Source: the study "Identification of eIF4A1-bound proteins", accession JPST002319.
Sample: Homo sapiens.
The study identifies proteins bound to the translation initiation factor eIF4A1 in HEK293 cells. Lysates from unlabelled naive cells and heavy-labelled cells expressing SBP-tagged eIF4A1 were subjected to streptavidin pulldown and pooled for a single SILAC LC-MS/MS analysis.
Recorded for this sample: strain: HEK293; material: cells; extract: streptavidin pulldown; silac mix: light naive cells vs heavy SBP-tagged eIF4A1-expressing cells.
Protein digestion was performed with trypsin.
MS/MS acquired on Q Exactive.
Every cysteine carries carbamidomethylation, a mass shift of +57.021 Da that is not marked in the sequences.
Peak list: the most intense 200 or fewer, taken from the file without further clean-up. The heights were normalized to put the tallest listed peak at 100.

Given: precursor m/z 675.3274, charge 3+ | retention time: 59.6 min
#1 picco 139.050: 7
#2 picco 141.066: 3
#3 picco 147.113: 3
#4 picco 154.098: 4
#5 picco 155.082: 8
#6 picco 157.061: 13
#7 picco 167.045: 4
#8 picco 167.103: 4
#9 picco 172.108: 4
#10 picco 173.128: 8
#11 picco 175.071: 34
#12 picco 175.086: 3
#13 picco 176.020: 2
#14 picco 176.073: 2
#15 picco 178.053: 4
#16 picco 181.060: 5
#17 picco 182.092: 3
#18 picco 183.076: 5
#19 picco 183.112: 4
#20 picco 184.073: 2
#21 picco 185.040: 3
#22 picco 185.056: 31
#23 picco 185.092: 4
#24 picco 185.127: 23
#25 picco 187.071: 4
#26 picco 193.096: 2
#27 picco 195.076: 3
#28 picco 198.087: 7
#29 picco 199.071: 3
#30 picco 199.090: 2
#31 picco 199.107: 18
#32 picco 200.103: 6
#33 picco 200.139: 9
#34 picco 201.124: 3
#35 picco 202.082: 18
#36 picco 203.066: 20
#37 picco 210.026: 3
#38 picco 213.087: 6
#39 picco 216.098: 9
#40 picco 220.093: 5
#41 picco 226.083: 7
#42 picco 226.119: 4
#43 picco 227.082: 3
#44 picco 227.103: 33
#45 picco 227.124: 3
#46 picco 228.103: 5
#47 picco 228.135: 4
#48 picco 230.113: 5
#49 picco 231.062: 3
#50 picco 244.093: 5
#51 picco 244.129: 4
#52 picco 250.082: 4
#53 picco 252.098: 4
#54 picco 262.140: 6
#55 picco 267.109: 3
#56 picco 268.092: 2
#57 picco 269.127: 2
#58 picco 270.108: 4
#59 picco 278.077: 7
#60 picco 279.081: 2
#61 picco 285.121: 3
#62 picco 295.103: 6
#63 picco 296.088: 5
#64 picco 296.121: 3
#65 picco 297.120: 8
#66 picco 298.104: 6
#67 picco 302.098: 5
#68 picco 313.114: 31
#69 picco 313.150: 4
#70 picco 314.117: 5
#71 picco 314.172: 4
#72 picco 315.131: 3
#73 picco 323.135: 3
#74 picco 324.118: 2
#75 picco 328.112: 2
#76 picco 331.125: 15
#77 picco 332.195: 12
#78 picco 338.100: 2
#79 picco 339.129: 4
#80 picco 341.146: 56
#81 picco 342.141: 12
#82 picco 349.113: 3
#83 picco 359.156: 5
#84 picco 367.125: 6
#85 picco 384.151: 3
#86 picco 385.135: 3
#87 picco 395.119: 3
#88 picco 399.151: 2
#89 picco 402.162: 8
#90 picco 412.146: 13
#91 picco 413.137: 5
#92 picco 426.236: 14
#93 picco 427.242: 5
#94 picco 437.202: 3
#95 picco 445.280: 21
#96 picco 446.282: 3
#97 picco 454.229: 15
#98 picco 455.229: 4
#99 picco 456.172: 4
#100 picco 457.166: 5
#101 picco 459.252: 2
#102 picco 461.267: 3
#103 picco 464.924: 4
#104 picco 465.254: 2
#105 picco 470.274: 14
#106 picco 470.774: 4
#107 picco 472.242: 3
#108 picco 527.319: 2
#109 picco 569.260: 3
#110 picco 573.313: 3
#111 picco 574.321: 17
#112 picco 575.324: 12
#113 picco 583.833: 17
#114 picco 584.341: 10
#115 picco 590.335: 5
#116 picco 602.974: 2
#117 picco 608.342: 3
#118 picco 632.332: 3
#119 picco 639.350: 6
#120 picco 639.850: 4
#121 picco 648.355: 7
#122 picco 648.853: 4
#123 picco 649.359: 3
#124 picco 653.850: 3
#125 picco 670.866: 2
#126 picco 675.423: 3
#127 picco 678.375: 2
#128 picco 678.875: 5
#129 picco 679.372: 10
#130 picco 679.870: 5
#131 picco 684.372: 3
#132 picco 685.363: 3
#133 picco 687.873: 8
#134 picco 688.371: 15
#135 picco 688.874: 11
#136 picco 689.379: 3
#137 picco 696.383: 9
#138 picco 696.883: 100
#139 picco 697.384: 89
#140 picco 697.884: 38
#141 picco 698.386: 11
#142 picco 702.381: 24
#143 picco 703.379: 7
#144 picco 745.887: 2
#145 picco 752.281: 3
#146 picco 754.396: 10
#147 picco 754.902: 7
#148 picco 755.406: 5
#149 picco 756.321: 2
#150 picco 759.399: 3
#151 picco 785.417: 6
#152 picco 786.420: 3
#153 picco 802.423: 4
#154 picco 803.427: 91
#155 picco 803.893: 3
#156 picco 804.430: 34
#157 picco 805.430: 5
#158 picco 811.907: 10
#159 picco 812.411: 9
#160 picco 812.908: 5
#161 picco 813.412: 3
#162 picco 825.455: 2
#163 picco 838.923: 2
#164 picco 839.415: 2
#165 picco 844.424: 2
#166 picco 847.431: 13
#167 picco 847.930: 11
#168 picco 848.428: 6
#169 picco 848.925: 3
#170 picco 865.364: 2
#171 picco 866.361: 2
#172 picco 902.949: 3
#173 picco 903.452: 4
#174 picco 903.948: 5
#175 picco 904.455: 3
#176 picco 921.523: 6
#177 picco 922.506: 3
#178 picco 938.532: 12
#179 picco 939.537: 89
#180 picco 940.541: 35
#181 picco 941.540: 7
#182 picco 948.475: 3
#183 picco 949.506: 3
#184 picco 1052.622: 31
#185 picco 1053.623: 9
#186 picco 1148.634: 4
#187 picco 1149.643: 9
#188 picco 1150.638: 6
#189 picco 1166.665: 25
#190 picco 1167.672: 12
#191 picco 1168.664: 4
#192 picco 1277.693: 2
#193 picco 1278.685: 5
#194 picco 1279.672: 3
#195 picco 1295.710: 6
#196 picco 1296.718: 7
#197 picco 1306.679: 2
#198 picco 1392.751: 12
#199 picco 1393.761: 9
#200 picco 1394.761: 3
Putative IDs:
#1 DSQADDPENIK[Label:13C(6)15N(2)]TQELFR[Label:13C(6)15N(4)] - 99%
Mods: a heavy SILAC label on K11 and a heavy SILAC label on R17
Monoisotopic mass: 2022.9613 Da
Mass error: -0.5 ppm
Share of listed intensity explained: 76%
Source protein: Eukaryotic translation initiation factor 4 gamma 3 (EIF4G3, O43432)
Position in protein: 740-756
Neutral mass: 2022.960 Da
Stretches of unproven order: D1-S2
Peak identities: 696.883 y11++, 803.427 y6, 697.384 y11++ iso1, 939.537 y7, 341.146 PEN internal, 697.884 y11++ iso2, 940.541 y7 iso1, 175.071 a2, 804.430 y6 iso1, 227.103 PE internal, 185.056 b2-H2O, 313.114 b3-H2O, 1052.622 y8, 1166.665 y9, 702.381 y5, 185.127 y1, 445.280 y3, 203.066 b2, 199.107 PE-CO internal, 574.321 y4, 583.833 y9++, 688.371 y11-NH3++, 331.125 b3, 454.229 PENI internal, 470.274 y7++, 847.431 y14++, 332.195 y2, 1167.672 y9 iso1, 575.324 y4 iso1, 1392.751 y11, 847.930 y14++ iso1, 688.874 y11-NH3++ iso1, 698.386 y11++ iso3, 811.907 y13++, 754.396 y12++, 1149.643 y9-NH3, 1053.623 y8 iso1, 200.139 NI-CO internal, 812.411 y13++ iso1, 216.098 SQ internal, 1393.761 y11 iso1, 687.873 y11-H2O++, 402.162 b4, 703.379 y5 iso1, 1296.718 y10 iso1, 226.083 EN-H2O internal, 648.355 y10++, 941.540 y7 iso2, 198.087 SQ-H2O internal, 754.902 y12++ iso1, 921.523 y7-H2O, 785.417 y6-H2O, 848.428 y14++ iso2, 1295.710 y10, 213.087 DP internal, 200.103 QA internal, 639.350 y10-H2O++, 1150.638 y9-NH3 iso1, 244.093 EN internal, 302.098 ADD internal, 805.430 y6 iso2, 590.335 PENIK[Label:13C(6)15N(2)] internal, 359.156 TQE internal, 230.113 TQ internal, 812.908 y13++ iso2, 755.406 y12++ iso2, 1278.685 y10-NH3, 314.117 b3-H2O iso1, 903.948 y15-NH3++ iso2, 648.853 y10++ iso1, 456.172 DPEN internal, 455.229 PENI internal iso1, 639.850 y10-H2O++ iso1, 903.452 y15-NH3++ iso1, 470.774 y7++ iso1, 187.071 AD internal, 172.108 QA-CO internal, 228.135 NI internal, 185.092 DP-CO internal, 231.062 DD internal, 323.135 PEN-H2O internal, 848.925 y14++ iso3, 922.506 y7-NH3, 315.131 QAD internal, 446.282 y3 iso1, 1394.761 y11 iso2, 472.242 TQEL internal, 385.135 b4-NH3, 786.420 y6-H2O iso1, 684.372 y5-H2O, 649.359 y10++ iso2, 813.412 y13++ iso3, 384.151 b4-H2O, 904.455 y15-NH3++ iso3, 461.267 y7-H2O++, 902.949 y15-NH3++, 689.379 y11-NH3++ iso2, 838.923 y14-NH3++, 199.090 SQ-H2O internal iso1, 328.112 DDP internal, 176.073 a2 iso1, 1277.693 y10-H2O, 399.151 ADDP internal, 745.887 y12-NH3++